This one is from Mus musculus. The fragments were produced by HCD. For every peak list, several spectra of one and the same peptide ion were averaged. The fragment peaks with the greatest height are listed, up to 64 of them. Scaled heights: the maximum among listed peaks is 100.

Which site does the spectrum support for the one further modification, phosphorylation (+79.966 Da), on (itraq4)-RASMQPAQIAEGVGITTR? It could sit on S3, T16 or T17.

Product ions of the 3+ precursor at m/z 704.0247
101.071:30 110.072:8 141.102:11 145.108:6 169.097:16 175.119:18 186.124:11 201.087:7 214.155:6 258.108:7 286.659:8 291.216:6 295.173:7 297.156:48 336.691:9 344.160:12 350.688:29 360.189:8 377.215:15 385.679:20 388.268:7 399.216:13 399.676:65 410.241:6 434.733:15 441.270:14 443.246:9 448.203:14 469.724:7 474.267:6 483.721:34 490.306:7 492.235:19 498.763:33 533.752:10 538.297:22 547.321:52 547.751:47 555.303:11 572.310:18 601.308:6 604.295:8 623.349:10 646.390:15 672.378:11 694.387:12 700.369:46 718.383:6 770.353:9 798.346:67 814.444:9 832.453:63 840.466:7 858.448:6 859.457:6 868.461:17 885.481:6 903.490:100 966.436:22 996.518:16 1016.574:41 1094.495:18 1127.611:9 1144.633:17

Evidence: b5^2 at 399.676, b5 at 798.346 and y9 at 903.490. Fits S3. Does not fit T16. Ion(s) b5^2 at 399.676, b5 at 798.346 and y9 at 903.490: match for S3, no match for T17. The modification is placed on S3, which gives (itraq4)-RAS(ph)MQPAQIAEGVGITTR.

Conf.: 99%
Interpreted peaks: {"y1": 175.119, "y3": 377.215, "y5": 547.321, "y6": 646.390, "y8": 832.453, "y9": 903.490, "y10": 1016.574, "y11": 1144.633, "b5": 798.346, "b5^2": 399.676, "b6^2": 448.203, "b7": 966.436, "b7^2": 483.721, "b8": 1094.495, "b8^2": 547.751, "b9^2": 604.295, "y3-NH3": 360.189, "y8-H2O": 814.444, "y9-H2O": 885.481, "y9-H2O^2": 443.246, "y11-NH3": 1127.611, "b3-H3PO4": 441.270, "b4-H3PO4": 572.310, "b4-H3PO4^2": 286.659, "b5-H3PO4": 700.369, "b5-H3PO4^2": 350.688, "b6-H3PO4^2": 399.216, "b7-H3PO4": 868.461, "b7-H3PO4^2": 434.733, "b8-H3PO4": 996.518, "b8-H3PO4^2": 498.763, "b9-H3PO4^2": 555.303, "a5": 770.353, "internal PA-CO": 141.102, "internal PA": 169.097, "internal AE": 201.087, "internal AEG": 258.108, "internal QPA": 297.156, "internal PAQI": 410.241, "imm. Q": 101.071, "tag ion": 145.108}